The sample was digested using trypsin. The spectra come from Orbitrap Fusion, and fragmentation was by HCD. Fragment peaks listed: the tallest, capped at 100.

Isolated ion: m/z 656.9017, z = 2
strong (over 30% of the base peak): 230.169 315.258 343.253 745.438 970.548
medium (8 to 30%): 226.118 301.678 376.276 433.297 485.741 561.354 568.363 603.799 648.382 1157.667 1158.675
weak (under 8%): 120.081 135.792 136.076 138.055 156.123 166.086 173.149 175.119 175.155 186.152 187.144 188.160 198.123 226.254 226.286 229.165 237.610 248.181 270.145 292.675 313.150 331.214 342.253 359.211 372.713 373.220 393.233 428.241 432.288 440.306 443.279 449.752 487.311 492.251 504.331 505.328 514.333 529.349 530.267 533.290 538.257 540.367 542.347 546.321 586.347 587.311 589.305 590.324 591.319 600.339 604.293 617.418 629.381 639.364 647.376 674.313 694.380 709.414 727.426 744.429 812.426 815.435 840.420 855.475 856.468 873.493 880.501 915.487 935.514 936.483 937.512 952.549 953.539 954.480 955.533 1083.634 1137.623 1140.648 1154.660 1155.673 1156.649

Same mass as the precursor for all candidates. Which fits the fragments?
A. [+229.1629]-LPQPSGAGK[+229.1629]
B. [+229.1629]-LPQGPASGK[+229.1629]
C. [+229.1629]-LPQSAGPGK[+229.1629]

A fits best. b and y ions matched in the spectrum: 13 for A, 10 for B and 10 for C.

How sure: confident
Annotated peaks: {"230.169": "whole tag", "745.438": "y6", "343.253": "b1", "970.548": "y8", "315.258": "a1", "226.118": "internal-PQ", "376.276": "y1", "433.297": "y2", "568.363": "b3", "561.354": "y4", "648.382": "y5", "504.331": "y3", "540.367": "a3", "198.123": "internal-PQ-CO", "373.220": "y6^2+", "856.468": "y7-NH3", "428.241": "y7-H2O^2+", "873.493": "y7", "440.306": "b2", "727.426": "y6-H2O", "855.475": "y7-H2O", "953.539": "y8-NH3", "313.150": "internal-QPS", "538.257": "internal-PQPSGA", "952.549": "y8-H2O", "880.501": "b7", "487.311": "y3-NH3"}